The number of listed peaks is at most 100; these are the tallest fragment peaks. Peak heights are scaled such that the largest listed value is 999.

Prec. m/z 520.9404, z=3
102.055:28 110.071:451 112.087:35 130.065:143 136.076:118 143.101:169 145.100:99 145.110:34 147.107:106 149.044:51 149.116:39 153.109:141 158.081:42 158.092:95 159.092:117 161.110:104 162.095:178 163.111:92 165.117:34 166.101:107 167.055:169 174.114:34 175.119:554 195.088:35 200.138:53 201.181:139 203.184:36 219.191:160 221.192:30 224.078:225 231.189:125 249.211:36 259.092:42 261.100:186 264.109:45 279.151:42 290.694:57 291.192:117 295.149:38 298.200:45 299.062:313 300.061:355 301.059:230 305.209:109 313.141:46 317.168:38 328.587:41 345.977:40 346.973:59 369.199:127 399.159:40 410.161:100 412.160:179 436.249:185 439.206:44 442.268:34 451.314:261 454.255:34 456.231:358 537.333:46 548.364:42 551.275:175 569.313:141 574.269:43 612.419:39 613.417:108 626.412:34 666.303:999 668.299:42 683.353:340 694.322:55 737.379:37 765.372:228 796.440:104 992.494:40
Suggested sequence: [iTRAQ8plex]-MDDVINISGHR
Estimated probability: 99%
Alternative assignments: none
Formula: C58[13C]7H109N20[15N]O21S
Calculated mass: 1559.8033 Da
Explained intensity: 43%
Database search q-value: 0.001
Neutral mass: 1559.799 Da
Fragment ions: {"immonium H": 110.071, "immonium R-NH3": 112.087, "y1-NH3": 158.092, "y1": 175.119, "internal GH": 195.088, "y2-NH3": 295.149, "whole tag": 305.209, "y3": 369.199, "b1": 436.249, "y4-NH3": 439.206, "y4": 456.231, "b2": 551.275, "y5": 569.313, "b3": 666.303, "y6": 683.353, "a4": 737.379, "b4": 765.372, "y7": 796.440, "b6": 992.494}

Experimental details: The enzyme used for digestion was trypsin. Data were collected on Q Exactive.